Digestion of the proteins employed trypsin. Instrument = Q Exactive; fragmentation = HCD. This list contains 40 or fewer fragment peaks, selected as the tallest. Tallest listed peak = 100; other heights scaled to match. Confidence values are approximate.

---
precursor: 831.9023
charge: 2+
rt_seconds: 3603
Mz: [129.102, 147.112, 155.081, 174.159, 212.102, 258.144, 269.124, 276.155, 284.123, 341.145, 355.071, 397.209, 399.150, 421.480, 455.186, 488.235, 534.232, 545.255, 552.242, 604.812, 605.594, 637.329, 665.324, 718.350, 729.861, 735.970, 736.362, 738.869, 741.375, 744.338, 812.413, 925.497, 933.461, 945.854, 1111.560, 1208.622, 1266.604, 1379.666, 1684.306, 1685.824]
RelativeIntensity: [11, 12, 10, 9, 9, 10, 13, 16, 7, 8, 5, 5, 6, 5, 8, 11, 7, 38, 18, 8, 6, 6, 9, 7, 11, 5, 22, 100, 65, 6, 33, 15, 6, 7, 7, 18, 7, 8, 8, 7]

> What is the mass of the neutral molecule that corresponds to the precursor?
(m/z − 1.00728) × 2 = 1661.790 Da.

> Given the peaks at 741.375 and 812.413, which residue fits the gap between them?
Taking the difference yields 71.038, in agreement with alanine (A), residue mass 71.037.

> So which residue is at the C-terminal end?
That is lysine (K).

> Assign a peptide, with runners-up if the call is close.
#1 GEPGGGPGELAPVGPDEK: high, 99%

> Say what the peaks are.
147.112: y1
276.155: y2
488.235: y4
545.255: y5
741.375: y7
812.413: y8
925.497: y9
1111.560: y11
1208.622: y12
604.812: y12^2
1379.666: y15
738.869: y16^2
284.123: b3
341.145: b4
455.186: b6
552.242: b7
129.102: y1-18
258.144: y2-18
729.861: y16-18^2
534.232: b7-18
155.081: internal PG
212.102: internal PGG
269.124: internal PGGG
397.209: internal PGEL
399.150: internal GPDE

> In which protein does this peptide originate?
Forkhead box protein G1 (FOXG1, P55316), residues 128 to 145.

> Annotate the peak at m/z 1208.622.
It is y12 at m/z 1208.622: the last 12 residues (PGELAPVGPDEK), charge 1+.